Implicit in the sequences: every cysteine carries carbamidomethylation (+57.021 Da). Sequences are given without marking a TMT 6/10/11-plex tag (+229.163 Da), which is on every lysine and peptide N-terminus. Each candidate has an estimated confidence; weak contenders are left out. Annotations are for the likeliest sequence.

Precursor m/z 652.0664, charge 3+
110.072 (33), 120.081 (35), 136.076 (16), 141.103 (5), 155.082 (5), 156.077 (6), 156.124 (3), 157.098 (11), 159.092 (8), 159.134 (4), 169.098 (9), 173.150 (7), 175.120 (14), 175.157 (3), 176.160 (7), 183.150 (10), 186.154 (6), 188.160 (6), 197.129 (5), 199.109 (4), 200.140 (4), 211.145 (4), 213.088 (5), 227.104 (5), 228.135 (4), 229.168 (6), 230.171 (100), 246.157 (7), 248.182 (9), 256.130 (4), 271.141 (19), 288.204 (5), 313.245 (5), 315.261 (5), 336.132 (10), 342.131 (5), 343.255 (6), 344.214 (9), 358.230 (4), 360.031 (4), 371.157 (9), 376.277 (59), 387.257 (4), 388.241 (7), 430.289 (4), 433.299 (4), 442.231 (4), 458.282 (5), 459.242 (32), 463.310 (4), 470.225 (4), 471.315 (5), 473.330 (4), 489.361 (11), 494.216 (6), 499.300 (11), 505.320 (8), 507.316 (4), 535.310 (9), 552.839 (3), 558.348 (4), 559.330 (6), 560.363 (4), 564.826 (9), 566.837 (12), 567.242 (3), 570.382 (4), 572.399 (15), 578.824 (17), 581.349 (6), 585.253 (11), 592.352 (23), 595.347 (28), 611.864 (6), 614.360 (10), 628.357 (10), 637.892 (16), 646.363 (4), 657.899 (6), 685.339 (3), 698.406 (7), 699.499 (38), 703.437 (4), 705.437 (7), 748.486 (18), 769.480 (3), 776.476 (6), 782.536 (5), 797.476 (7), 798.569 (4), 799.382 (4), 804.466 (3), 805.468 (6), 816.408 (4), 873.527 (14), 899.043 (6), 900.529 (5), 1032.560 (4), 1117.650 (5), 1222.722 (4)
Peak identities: 376.28 y1 +K, 489.36 y2 +I, 699.50 y4 +PL, 798.57 y5 +V, 748.49 y9^2+, 344.21 b1 +N, 459.24 b2 +D, 685.34 b4 +PE, 799.38 b5 +N, 578.82 b6^2+ +K, 628.36 b7^2+ +V, 342.13 internal DPE, 698.41 internal PENK, 797.48 internal PENKV, 230.17 cleaved tag
First choice: NDPENKVPLIK
Probability: 99%
Also possible: none found
Mods: only the fixed ones
Monoisotopic mass: 1953.1867 Da
Precursor mass error: -4.8 ppm
Intensity explained: 34%
Cleavages seen: 8 of 10
Protein: Small ribosomal subunit protein eS12 (RPS12, P48589)
Order taken from the database: P3-E4, P8-L9

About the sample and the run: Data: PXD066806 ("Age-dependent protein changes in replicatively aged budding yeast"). Species of origin: Saccharomyces cerevisiae. Recorded for this sample: strain: BY4743 (diploid); material: isolated nuclei. Digestion: trypsin. For these measurements the instrument was Q Exactive.